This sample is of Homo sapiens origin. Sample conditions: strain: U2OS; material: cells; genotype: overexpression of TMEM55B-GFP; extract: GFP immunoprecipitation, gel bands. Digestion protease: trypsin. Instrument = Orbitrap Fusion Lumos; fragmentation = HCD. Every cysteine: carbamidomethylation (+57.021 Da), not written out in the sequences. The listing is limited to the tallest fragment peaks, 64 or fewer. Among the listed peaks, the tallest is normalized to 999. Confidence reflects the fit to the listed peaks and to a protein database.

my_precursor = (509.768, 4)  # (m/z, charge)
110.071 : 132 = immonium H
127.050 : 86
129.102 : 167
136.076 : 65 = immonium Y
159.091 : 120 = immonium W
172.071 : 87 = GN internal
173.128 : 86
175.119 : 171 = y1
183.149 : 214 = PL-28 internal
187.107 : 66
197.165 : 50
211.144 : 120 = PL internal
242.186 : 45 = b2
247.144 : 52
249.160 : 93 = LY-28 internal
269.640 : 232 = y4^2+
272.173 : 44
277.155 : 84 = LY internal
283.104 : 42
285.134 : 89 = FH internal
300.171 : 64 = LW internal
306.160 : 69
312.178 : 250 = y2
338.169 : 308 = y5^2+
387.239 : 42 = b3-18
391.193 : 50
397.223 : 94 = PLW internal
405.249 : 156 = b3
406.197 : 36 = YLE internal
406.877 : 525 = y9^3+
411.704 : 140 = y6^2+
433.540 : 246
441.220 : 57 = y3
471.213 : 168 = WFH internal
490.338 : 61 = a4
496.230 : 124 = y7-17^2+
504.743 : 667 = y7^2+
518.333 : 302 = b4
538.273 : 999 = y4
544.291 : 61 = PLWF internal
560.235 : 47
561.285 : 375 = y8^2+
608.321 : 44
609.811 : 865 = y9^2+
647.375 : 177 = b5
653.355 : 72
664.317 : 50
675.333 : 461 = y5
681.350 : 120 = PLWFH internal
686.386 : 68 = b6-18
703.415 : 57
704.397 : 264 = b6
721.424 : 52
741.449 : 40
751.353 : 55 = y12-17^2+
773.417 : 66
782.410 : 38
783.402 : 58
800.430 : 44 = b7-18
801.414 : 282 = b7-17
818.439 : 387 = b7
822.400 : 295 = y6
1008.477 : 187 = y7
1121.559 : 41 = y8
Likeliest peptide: KLYLEGNPLWFHPEHR (confidence 99%)
Molecular formula: C97H138N26O23; Theoretical neutral mass: 2035.0428 Da; Intensity explained: 86%; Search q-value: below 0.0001; Protein: Serine/threonine-protein kinase 11-interacting protein (STK11IP, Q8N1F8); Protein positions: 283-298; Species: Homo sapiens; Stretches of unproven order: K1-L2